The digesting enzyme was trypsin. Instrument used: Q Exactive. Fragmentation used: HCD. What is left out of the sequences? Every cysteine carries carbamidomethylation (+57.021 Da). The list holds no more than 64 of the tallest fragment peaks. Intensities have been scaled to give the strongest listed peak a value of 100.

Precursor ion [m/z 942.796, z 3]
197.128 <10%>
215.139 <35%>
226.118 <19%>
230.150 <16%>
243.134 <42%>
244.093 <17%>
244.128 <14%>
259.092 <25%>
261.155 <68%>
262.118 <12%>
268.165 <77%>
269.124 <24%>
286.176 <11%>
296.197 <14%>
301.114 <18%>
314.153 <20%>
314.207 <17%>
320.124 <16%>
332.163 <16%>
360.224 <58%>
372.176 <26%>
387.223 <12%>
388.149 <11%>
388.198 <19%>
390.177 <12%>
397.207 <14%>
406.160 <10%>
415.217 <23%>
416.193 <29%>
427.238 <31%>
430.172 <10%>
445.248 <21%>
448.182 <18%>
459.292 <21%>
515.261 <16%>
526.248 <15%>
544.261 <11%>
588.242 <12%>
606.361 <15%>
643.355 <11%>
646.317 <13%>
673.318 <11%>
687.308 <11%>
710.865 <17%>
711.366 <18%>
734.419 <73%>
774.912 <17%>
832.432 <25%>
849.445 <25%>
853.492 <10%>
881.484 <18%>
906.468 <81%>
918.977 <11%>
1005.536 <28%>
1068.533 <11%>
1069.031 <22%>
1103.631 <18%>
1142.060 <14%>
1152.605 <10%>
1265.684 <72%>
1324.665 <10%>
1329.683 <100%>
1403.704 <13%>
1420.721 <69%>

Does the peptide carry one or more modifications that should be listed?
Yes. Modification list: deamidation on N19.

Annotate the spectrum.
261.155 is y(2)+ +NK, 360.224 is y(3)+ +V, 459.292 is y(4)+ +V, 230.150 is y(4)++, 606.361 is y(5)+ +F, 734.419 is y(7)+ +GA, 849.445 is y(8)+ +N[+0.9840], 906.468 is y(9)+ +G, 1005.536 is y(10)+ +V, 1152.605 is y(11)+ +F, 1420.721 is y(14)+ +PGN, 710.865 is y(14)++, 774.912 is y(15)++ +K, 1068.533 is y(20)++, 1142.060 is y(21)++ +F, 286.176 is b(3)+ +ATI, 415.217 is b(4)+ +E, 544.261 is b(5)+ +E, 244.128 is y(2)-NH3+, 1403.704 is y(14)-NH3+, 268.165 is b(3)-H2O+, 397.207 is b(4)-H2O+, 526.248 is b(5)-H2O+, 673.318 is b(6)-H2O+, 387.223 is a(4)+, 197.128 is TI-H2O internal, 215.139 is TI internal, 243.134 is IE internal, 244.093 is DQ internal, 259.092 is EE internal, 262.118 is NF internal, 269.124 is PGN internal, 301.114 is GDQ internal, 320.124 is FGD internal, 372.176 is IEE internal, 388.149 is EEF-H2O internal, 406.160 is EEF internal, 416.193 is QWT internal, 430.172 is DQW internal, 448.182 is FGDQ internal, 515.261 is PGNFV internal, 711.366 is y(14)++ isotope, 1069.031 is y(20)++ isotope

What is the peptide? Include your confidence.
1. ATIEEFGDQWTKPGNFVGN[+0.9840]GAFVVNK: very strong, 99%

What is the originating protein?
Oligopeptide transport system permease protein B (oppA, B6EH49), residues 208 to 233.

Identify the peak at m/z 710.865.
Identity of m/z 710.865: y(14)++ - the last 14 residues (PGNFVGNGAFVVNK), charge 2+.